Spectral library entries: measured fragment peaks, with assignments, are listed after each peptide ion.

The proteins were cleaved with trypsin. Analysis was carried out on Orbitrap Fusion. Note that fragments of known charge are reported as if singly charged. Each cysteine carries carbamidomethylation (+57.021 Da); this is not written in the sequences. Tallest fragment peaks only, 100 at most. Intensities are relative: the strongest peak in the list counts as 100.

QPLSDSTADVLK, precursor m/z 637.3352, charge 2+
BEGIN PEAKS
(101.071, 16) "a1"
(102.055, 9)
(108.931, 4)
(110.071, 10)
(113.999, 8)
(115.021, 10)
(115.087, 5)
(119.082, 22)
(120.081, 21)
(129.067, 5)
(129.102, 63) "y1-H2O"
(130.087, 36) "y1-NH3"
(133.061, 9)
(136.076, 20)
(140.070, 14)
(141.102, 8)
(145.031, 8)
(147.113, 71) "y1"
(155.118, 8)
(157.097, 6)
(160.042, 40)
(166.998, 11)
(167.082, 6)
(169.098, 12)
(171.076, 6)
(173.128, 57)
(175.119, 19)
(176.021, 17)
(178.053, 63)
(181.097, 32)
(182.025, 7)
(183.150, 9)
(184.041, 6)
(185.093, 21)
(185.165, 17)
(191.119, 6)
(192.015, 5)
(195.077, 19)
(197.128, 8)
(201.123, 41)
(208.109, 26) "b2-H2O"
(209.092, 36) "b2-NH3"
(210.025, 52)
(213.088, 11)
(213.163, 8)
(215.139, 39)
(216.098, 6)
(225.123, 7)
(228.099, 5)
(230.114, 40)
(231.096, 6)
(232.008, 19)
(243.134, 29)
(244.406, 5)
(256.128, 12)
(260.198, 28) "y2"
(268.128, 9)
(276.021, 16)
(294.183, 10)
(314.135, 18)
(317.147, 11)
(322.181, 10) "b3-NH3"
(333.177, 18)
(334.140, 14)
(359.271, 12) "y3"
(367.203, 5) "y7 2+"
(384.005, 13)
(409.208, 6) "b4-NH3"
(413.205, 8) "internal PLSD"
(417.991, 15)
(446.262, 6)
(474.290, 7) "y4"
(517.305, 6)
(518.297, 12)
(529.294, 7)
(572.813, 6)
(577.027, 100)
(648.320, 12)
(652.330, 25)
(716.339, 7)
(719.356, 8)
(733.406, 31) "y7"
(829.409, 6)
(833.399, 7)
(848.452, 18) "y8"
(849.443, 7)
(888.473, 10)
(889.497, 6)
(897.406, 33) "b9-H2O"
(898.397, 10)
(920.428, 31)
(935.467, 41) "y9"
(996.460, 18) "b10-H2O"
(1033.517, 7)
(1048.547, 13) "y10"
(1056.548, 8)
(1057.585, 13)
(1255.656, 51)
END PEAKS
Probability: 99%